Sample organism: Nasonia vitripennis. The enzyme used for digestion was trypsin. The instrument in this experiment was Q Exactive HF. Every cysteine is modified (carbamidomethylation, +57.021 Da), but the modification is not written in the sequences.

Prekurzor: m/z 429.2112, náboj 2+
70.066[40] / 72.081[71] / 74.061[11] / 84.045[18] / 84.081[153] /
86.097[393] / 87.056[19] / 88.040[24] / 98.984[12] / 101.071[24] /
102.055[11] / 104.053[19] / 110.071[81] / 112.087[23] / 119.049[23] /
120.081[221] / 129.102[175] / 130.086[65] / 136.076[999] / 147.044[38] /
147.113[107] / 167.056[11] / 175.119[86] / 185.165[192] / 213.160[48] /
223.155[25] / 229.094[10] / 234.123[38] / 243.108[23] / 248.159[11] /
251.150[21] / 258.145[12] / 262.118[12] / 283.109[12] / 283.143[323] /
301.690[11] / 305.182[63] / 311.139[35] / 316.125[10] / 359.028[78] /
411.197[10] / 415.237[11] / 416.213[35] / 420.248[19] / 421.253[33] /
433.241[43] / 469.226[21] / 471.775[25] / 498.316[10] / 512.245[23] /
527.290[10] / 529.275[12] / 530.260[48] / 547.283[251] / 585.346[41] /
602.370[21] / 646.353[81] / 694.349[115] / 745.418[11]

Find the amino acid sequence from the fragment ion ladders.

The precursor at m/z 429.2112, charge 2+, has a neutral mass of 856.408 Da.

y series, C-terminal residue first, counted from water plus a proton (19.018):
y1 147.113: +128.095 = K
y2 248.159: +101.046 = T
y3 305.182: +57.023 = G
y4 433.241: +128.059 = Q
y5 547.283: +114.042 = N
y6 694.349: +147.066 = F
Spacing between the final y ion and MH+: 163.07 = Y

Peptide: YFNQGTK | calculated mass: 856.408 Da.

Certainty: confident
Fragment annotation:
* 74.061 = immonium T
* 84.045 = immonium Q-NH3
* 84.081 = immonium K-NH3
* 87.056 = immonium N
* 101.071 = immonium Q
* 120.081 = immonium F
* 129.102 = y1-H2O
* 130.086 = y1-NH3
* 136.076 = immonium Y
* 147.113 = y1
* 234.123 = FN-CO internal
* 243.108 = NQ internal
* 248.159 = y2
* 262.118 = FN internal
* 283.143 = a2
* 305.182 = y3
* 311.139 = b2
* 416.213 = y4-NH3
* 433.241 = y4
* 529.275 = y5-H2O
* 530.260 = y5-NH3
* 547.283 = y5
* 694.349 = y6